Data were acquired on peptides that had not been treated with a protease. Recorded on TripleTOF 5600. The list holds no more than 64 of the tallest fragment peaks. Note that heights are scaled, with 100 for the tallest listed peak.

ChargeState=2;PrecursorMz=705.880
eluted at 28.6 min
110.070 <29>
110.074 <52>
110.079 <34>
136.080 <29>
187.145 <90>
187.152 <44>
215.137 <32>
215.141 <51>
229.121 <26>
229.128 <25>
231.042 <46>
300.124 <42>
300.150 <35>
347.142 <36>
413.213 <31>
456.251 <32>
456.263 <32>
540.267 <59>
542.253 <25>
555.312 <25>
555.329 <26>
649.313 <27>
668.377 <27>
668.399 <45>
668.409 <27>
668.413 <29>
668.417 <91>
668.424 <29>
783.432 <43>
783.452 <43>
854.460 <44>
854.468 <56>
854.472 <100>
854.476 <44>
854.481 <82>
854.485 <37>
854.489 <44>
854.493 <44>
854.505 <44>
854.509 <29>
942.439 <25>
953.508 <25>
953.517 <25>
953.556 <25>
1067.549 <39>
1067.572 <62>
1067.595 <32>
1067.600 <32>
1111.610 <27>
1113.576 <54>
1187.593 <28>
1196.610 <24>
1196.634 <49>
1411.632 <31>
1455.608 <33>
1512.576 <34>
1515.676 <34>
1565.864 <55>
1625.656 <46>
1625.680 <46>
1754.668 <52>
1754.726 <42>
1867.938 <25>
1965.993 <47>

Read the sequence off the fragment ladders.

From precursor m/z 705.880 and charge 2+, the neutral mass comes to 1409.745 Da.

In the y series, reading runs from the C-terminus and begins at water plus a proton (19.018):
y? 300.150: +281.132 = an unread stretch
y? 456.251: +156.101 = R
y? 555.329: +99.078 = V
y? 668.409: +113.080 = L/I
y? 783.432: +115.023 = D
y? 854.472: +71.040 = A
y? 953.556: +99.084 = V
y? 1067.595: +114.039 = N
y? 1196.634: +129.039 = E
Difference between MH+ and the last y ion: 214.12 = perhaps L/I + T (order unknown)

Reading the b ions from the N-terminus, with a proton (1.007) as the start:
b2 215.141: +214.134 = perhaps L/I + T (order unknown)
b? 1111.610: +896.469 = an unread stretch
Difference between MH+ less water and the last b ion: 281.13 = an unread stretch

The steps fix <214.134>ENVADLVR<281.132>, where a mass stands for residues that they leave open. L = Leu or Ile.

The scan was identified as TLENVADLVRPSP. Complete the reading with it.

214.134: TL, 214.132 by calculation
281.132: PSP, 281.138 by calculation
The whole peptide comes to 1409.751 Da, against 1409.745 measured.

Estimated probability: 0.99
Ion assignments: [(187.145, "a2"), (215.141, "b2"), (300.150, "y3"), (456.251, "y4"), (540.267, "b5-NH3"), (555.329, "y5"), (668.409, "y6"), (783.432, "y7"), (854.472, "y8"), (953.556, "y9"), (1067.595, "y10"), (1111.610, "b10"), (1196.634, "y11")]